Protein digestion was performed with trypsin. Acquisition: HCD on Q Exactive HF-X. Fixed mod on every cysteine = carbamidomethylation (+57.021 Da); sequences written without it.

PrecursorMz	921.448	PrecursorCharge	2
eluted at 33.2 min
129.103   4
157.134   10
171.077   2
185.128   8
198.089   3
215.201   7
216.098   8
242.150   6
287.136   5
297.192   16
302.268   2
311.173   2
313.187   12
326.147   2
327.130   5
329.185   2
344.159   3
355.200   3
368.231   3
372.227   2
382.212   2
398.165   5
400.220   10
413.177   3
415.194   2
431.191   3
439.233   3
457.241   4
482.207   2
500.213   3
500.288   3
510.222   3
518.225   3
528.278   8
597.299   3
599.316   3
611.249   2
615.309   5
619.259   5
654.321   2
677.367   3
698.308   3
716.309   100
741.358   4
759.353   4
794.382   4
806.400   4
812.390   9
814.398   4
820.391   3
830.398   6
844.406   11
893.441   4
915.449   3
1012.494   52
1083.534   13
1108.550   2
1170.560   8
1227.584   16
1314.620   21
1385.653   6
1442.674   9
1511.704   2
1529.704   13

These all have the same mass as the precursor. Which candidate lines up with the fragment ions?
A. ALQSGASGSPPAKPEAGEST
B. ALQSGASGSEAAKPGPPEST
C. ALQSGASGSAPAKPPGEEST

Result: C, ALQSGASGSAPAKPPGEEST. Matched fragment ions of the b and y series: 14 for A, 14 for B and 20 for C.

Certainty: near certain, 99%
Peaks accounted for: 716.309 y7 | 1012.494 y10 | 1314.620 y14 | 297.192 int(PAK) | 1227.584 y13 | 1083.534 y11 | 1529.704 y17 | 313.187 b3 | 844.406 y8 | 157.134 a2 | 400.220 b4 | 1442.674 y16 | 812.390 b10-H2O | 216.098 int(QS) | 528.278 b6 | 185.128 b2 | 1170.560 y12 | 1385.653 y15 | 830.398 b10 | 242.150 int(LQ) | 619.259 y6 | 615.309 b7 | 457.241 b5 | 759.353 b9 | 741.358 b9-H2O | 597.299 b7-H2O | 344.159 int(QSGA) | 510.222 int(PPGEE) | 198.089 int(QS-H2O) | 915.449 y9 | 439.233 b5-H2O | 368.231 int(APAK) | 654.321 b8-H2O | 1511.704 y17-H2O | 372.227 a4 | 382.212 b4-H2O